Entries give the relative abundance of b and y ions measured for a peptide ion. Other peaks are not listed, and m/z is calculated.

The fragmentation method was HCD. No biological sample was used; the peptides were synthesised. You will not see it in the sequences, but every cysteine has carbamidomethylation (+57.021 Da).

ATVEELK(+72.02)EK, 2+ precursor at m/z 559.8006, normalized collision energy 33
147.113 103 y1
173.092 248 b2
272.160 19 b3
276.155 93 y2
401.203 37 b4
424.224 9 y6(2+)
473.758 22 y7(2+)
476.271 293 y3
530.246 14 b5
589.356 267 y4
643.330 26 b6
718.398 518 y5
847.441 999 y6
946.509 598 y7
1047.557 27 y8

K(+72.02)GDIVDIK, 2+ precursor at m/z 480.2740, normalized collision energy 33
147.113 760 y1
258.145 309 b2
260.197 999 y2
373.172 949 b3
375.224 295 y3
474.292 192 y4
486.256 240 b4
585.324 134 b5
587.376 170 y5
700.351 166 b6
702.403 208 y6
759.425 618 y7

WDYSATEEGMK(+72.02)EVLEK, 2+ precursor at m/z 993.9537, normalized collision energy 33
147.113 468 y1
276.155 207 y2
302.114 999 b2
389.239 414 y3
488.308 397 y4
617.350 253 y5
817.467 209 y6
948.507 173 y7
1005.529 464 y8
1134.571 283 y9
1263.614 488 y10
1364.661 488 y11
1435.698 285 y12
1522.730 261 y13

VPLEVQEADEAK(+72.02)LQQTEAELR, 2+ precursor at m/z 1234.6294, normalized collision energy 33
175.119 274 y1
197.128 384 b2
288.203 257 y2
310.213 134 b3
439.255 999 b4
488.283 212 y4
538.324 278 b5
617.325 172 y5
666.382 136 b6
718.373 218 y6
795.425 145 b7
846.432 143 y7
974.490 707 y8
1087.574 907 y9
1287.690 428 y10
1358.727 558 y11
1487.770 489 y12
1602.797 627 y13
1673.834 640 y14
1802.877 444 y15
1930.935 434 y16